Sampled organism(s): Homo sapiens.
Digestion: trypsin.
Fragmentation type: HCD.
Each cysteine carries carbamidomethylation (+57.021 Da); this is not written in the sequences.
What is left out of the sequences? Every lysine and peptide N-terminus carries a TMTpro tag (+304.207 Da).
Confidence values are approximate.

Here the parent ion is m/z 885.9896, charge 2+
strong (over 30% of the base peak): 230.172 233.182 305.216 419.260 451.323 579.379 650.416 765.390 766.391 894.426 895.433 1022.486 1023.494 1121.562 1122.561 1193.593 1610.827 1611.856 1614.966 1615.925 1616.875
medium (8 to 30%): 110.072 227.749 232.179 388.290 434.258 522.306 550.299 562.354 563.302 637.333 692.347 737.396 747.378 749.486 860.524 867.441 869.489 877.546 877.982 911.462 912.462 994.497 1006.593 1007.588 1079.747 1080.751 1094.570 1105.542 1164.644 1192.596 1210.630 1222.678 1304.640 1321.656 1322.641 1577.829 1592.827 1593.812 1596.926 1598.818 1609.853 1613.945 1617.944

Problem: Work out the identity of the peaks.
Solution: 305.216 (whole tag); 419.260 (b(1)+); 451.323 (y(1)+); 522.306 (a(2)+); 550.299 (b(2)+); 562.354 (y(2)-NH3+); 579.379 (y(2)+); 637.333 (b(3)+); 650.416 (y(3)+); 737.396 (a(4)+); 747.378 (b(4)-H2O+); 749.486 (y(4)+); 765.390 (b(4)+); 860.524 (y(5)-NH3+); 877.546 (y(5)+); 894.426 (b(5)+); 994.497 (a(6)+); 1006.593 (y(6)+); 1022.486 (b(6)+); 1121.562 (b(7)+); 1192.596 (b(8)+)

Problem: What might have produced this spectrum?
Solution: NMSQEQVAQK
Estimated probability: 0.99

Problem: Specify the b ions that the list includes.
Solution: b1, b2, b3, b4, b5, b6, b7 and b8.